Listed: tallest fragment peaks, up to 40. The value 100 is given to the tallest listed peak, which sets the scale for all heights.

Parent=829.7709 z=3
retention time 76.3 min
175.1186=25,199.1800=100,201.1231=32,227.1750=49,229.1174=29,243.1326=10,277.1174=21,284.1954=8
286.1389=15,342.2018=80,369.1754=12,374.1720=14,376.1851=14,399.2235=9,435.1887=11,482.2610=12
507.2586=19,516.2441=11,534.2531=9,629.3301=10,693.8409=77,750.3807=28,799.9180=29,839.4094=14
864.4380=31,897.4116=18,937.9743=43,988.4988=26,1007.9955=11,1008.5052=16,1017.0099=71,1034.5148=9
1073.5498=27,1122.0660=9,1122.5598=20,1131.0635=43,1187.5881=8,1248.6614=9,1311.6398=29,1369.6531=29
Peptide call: LIDLGTFEVIPFEVPAED[Carbamidomethyl]RNR - 0.35; else LIDLGTFEVIPFEVPAE[Carbamidomethyl]DRNR - 0.35; else other - 0.30
Positional isomers that this scan does not fully resolve.
Neutral mass: 2486.291 Da
What each peak is (top candidate): 175.1186 = y1, 507.2586 = y8 2+, 693.8409 = y11 2+, 750.3807 = y12 2+, 799.9180 = y13 2+, 864.4380 = y14 2+, 937.9743 = y15 2+, 988.4988 = y16 2+, 1017.0099 = y17 2+, 1073.5498 = y18 2+, 1131.0635 = y19 2+, 227.1750 = b2, 342.2018 = b3, 897.4116 = y7-NH3, 1369.6531 = y11-NH3, 1007.9955 = y17-H2O 2+, 1122.0660 = y19-H2O 2+, 199.1800 = a2, 201.1231 = internal-ID-CO, 229.1174 = internal-ID, 277.1174 = internal-FE, 286.1389 = internal-DLG, 374.1720 = internal-PFE, 376.1851 = internal-FEV, 399.2235 = internal-IDLG, 435.1887 = internal-GTFE, 1008.5052 = y17-H2O 2+ isotope, 1122.5598 = y19-H2O 2+ isotope

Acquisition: Organism(s): Phaeodactylum tricornutum. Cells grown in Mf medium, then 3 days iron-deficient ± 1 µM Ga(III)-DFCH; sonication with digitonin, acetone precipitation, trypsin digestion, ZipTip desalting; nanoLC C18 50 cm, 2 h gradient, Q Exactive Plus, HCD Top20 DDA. Sample details: material: cells. Digestion of the proteins employed trypsin. The instrument was Q Exactive Plus.